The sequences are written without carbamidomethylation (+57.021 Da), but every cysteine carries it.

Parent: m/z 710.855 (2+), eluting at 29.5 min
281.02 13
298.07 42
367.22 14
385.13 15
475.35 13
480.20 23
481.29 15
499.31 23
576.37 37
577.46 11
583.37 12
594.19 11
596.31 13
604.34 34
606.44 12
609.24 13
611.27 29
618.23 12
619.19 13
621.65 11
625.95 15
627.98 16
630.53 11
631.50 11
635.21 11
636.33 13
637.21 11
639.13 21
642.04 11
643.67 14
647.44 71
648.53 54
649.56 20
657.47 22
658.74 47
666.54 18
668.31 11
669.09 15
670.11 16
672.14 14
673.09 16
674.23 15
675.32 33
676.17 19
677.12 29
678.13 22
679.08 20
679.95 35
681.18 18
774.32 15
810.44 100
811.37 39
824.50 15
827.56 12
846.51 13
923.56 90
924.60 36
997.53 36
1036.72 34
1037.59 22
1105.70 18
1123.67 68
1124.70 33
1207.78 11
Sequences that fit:
1. CHSIIYATGATAR (high, 99%)
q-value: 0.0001
Precursor neutral mass: 1419.695 Da
Fragment annotation: 810.44 (y8) | 923.56 (y9) | 647.44 (y7) | 1123.67 (y11) | 298.07 (b2) | 811.37 (y8 M+1) | 576.37 (y6) | 924.60 (y9 M+1) | 1036.72 (y10) | 1124.70 (y11 M+1) | 611.27 (b5) | 480.20 (b4-18) | 1037.59 (y10 M+1) | 1105.70 (y11-18) | 774.32 (b6) | 385.13 (b3) | 367.22 (b3-18) | 475.35 (y5) | 583.37 (a5) | 577.46 (y6 M+1)

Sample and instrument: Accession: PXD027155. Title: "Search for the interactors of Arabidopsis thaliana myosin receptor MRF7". Source organism: Arabidopsis thaliana. Sample details: strain: Col-0; material: whole seedlings; genotype: wild type; treatment: GFP-Trap pull-down; time: 2 weeks; medium: half-strength MS agar; extract: GFP-Trap co-immunoprecipitate, in-gel trypsin digest. The digestion used trypsin. Fragmentation: CID; instrument: LTQ Orbitrap Velos. Expect fragment mass errors of up to 0.5 m/z.